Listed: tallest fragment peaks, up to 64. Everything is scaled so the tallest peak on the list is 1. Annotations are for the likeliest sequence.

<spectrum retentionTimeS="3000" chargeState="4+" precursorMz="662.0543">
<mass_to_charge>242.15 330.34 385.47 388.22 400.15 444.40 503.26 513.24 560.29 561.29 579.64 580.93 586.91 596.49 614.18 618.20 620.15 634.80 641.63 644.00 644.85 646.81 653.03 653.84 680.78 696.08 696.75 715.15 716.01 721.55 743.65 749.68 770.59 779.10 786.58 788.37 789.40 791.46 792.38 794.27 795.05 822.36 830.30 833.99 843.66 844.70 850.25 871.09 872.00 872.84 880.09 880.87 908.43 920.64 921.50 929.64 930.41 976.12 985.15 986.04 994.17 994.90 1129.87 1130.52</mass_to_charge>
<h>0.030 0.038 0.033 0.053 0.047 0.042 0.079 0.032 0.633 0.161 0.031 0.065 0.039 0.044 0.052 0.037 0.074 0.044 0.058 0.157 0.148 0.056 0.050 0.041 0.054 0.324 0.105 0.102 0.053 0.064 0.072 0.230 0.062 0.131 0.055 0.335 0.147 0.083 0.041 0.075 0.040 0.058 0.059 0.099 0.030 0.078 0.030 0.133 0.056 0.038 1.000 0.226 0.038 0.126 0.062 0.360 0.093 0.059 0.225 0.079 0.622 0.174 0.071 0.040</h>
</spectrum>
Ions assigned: [(388.22, "y(3)"), (400.15, "b(4)"), (503.26, "y(4)"), (560.29, "y(5)"), (561.29, "y(5) M+1"), (721.55, "b(13)++"), (749.68, "y(20)+++"), (779.10, "b(14)++"), (788.37, "y(7)"), (789.40, "y(7) M+1"), (822.36, "b(15)++"), (871.09, "b(16)-H2O++"), (880.09, "b(16)++"), (920.64, "b(17)-H2O++"), (929.64, "b(17)++"), (985.15, "b(18)-H2O++"), (994.17, "b(18)++")]
Top candidate: GTLQPDNTHSNEFDSDVEVGDLQK
ID confidence: 0.90
Mods: none
Theoretical neutral mass: 2644.1889 Da
Precursor error: -0.3 ppm
Share of listed intensity explained: 57%
Measured neutral mass: 2644.188 Da

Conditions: The digest was prepared with trypsin. Instrument: LTQ Orbitrap Velos; fragmentation: CID. Fragments were measured at unit resolution, so match them within 0.5 m/z.